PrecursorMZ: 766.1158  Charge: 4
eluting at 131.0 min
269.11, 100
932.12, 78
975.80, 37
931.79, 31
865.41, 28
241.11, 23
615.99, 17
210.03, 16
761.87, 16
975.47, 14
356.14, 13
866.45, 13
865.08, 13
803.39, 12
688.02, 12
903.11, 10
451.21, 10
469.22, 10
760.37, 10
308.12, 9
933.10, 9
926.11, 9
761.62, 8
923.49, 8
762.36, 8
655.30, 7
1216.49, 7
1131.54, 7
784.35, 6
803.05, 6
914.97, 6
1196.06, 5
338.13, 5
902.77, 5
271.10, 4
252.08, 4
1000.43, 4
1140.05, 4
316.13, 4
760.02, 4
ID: HMSLWETDTDASTNRFFRPYVFGQR
Conf.: high, 90%
Calculated mass: 3060.4301 Da | Mass error: +1.3 ppm | Share of listed intensity explained: 66% | Protein: Uncharacterized protein (LtaPh_1612200, A0A640KCQ4) | Protein positions: 108-132 | Measured neutral mass: 3060.434 Da
Ions assigned: a(2) at 241.11 | b(2) at 269.11 | int. WE at 316.13 | b(3)-H2O at 338.13 | b(3) at 356.14 | b(4)-H2O at 451.21 | b(4) at 469.22 | y(15)(3+) at 615.99 | b(5) at 655.30 | y(17)(3+) at 688.02 | y(19)(3+) at 760.02 | p-H2O(4+) at 761.62 | p-NH3(4+) at 761.87 | b(6) at 784.35 | y(20)(3+) at 803.05 | y(20)(3+)+i at 803.39 | y(21)(3+) at 865.08 | y(21)(3+)+i at 865.41 | y(7) at 866.45 | y(22)(3+) at 902.77 | y(22)(3+)+i at 903.11 | y(15)-NH3(2+) at 914.97 | y(15)(2+) at 923.49 | y(23)(3+) at 931.79 | y(24)(3+) at 975.47 | b(8) at 1000.43 | b(10) at 1216.49

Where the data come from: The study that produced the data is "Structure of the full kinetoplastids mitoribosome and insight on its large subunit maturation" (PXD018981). Species listed for the study: Leishmania tarentolae and Trypanosoma cruzi cruzi. Digestion: trypsin. MS2 spectra: HCD, acquired on Q Exactive.